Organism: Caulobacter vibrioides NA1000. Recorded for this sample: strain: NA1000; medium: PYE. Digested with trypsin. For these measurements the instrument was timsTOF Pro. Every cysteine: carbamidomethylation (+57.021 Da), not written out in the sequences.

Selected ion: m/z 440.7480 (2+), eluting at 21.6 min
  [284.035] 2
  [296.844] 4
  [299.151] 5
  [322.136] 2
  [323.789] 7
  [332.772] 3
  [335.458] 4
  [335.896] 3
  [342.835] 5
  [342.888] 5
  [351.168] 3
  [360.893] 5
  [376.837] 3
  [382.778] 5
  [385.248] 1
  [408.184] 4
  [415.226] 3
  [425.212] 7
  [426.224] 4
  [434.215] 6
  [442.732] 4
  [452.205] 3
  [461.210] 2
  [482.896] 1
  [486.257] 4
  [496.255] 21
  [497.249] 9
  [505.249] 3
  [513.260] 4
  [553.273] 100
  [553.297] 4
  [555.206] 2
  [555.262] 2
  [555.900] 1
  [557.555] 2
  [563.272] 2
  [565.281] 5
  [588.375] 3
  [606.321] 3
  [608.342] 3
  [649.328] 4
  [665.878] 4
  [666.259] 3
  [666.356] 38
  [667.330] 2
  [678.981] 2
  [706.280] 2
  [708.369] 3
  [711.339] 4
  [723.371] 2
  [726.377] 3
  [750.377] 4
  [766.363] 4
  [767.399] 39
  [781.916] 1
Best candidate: LTIGASYR - 0.99
PTMs: none
Precursor mass error: +0.0 ppm
Intensity explained: 58%
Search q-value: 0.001
Protein: Long-chain fatty acid transport protein (CCNA_02179, A0A0H3CA13)
Residues: 232-239
Species: Caulobacter vibrioides
Observed mass: 879.481 Da
Termini: one end was not made by the enzyme
Order not fixed by the main ion series: S6-R8
Fragment ions: b4 = 385.248, y3-NH3 = 408.184, y3 = 425.212, y4 = 496.255, y5 = 553.273, y6-NH3 = 649.328, y6 = 666.356, y7-NH3 = 750.377, y7 = 767.399